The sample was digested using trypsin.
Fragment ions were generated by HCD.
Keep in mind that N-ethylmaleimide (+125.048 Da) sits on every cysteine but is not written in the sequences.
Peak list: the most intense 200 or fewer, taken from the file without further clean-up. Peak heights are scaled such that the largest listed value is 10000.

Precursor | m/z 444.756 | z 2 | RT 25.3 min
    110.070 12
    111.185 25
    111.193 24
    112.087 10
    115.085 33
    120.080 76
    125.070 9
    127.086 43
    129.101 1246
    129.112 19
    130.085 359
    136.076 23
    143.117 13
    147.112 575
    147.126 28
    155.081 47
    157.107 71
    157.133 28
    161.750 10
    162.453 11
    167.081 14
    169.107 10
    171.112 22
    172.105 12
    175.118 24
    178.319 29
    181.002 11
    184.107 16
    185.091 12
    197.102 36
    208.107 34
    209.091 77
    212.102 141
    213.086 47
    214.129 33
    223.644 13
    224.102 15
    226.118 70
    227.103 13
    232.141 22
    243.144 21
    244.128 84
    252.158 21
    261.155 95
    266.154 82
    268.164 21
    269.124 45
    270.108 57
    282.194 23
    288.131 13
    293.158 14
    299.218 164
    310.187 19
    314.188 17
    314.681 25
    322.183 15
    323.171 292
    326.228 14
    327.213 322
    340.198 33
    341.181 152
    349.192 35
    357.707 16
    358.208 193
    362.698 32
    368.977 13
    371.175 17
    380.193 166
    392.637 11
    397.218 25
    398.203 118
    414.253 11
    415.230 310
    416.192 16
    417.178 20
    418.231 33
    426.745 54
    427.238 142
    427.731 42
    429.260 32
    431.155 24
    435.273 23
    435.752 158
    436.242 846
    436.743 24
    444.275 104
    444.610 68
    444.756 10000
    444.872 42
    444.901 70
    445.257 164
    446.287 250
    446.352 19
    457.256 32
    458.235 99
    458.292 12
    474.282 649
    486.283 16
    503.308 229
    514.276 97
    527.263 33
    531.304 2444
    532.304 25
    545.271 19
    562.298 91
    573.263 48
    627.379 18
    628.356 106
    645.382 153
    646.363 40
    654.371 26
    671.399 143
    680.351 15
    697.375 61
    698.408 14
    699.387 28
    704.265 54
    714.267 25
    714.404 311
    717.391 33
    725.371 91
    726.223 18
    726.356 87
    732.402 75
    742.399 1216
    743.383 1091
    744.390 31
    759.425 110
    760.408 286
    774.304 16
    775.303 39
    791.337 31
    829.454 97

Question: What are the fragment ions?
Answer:
147.112 → y1
261.155 → y2
358.208 → y3
415.230 → y4
562.298 → y5
732.402 → y7
214.129 → b2
327.213 → b3
474.282 → b4
531.304 → b5
266.154 → b5(2+)
628.356 → b6
314.681 → b6(2+)
742.399 → b7
129.101 → y1-H2O
130.085 → y1-NH3
243.144 → y2-H2O
244.128 → y2-NH3
340.198 → y3-H2O
341.181 → y3-NH3
397.218 → y4-H2O
398.203 → y4-NH3
545.271 → y5-NH3
197.102 → b2-NH3
310.187 → b3-NH3
457.256 → b4-NH3
514.276 → b5-NH3
725.371 → b7-NH3
362.698 → b7-H2O(2+)
129.112 → a1
299.218 → a3
446.287 → a4
503.308 → a5
714.404 → a7
435.752 → parent-H2O(2+)
436.242 → parent-NH3(2+)
444.756 → parent(2+)
127.086 → GP-CO internal
143.117 → GI-CO internal
155.081 → GP internal
171.112 → GI internal
184.107 → PN-CO internal
212.102 → PN internal
269.124 → GPN internal
416.192 → FGPN internal
112.087 → R-NH3 immonium
120.080 → F immonium
436.743 → parent-NH3(2+)+i
445.257 → parent(2+)+i
532.304 → b5+i

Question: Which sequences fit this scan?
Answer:
#1 RGIFGPNK - high, 99%

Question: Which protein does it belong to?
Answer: Plasma membrane ATPase (Rt10032_c17g5871, A0A511KQR0, Rhodotorula toruloides), residues 119 to 126; it is shared, with other genes numbering 2.

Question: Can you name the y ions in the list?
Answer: y1, y2, y3, y4, y5 and y7.

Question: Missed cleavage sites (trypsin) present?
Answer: Missed cleavage count: 1; located after R1.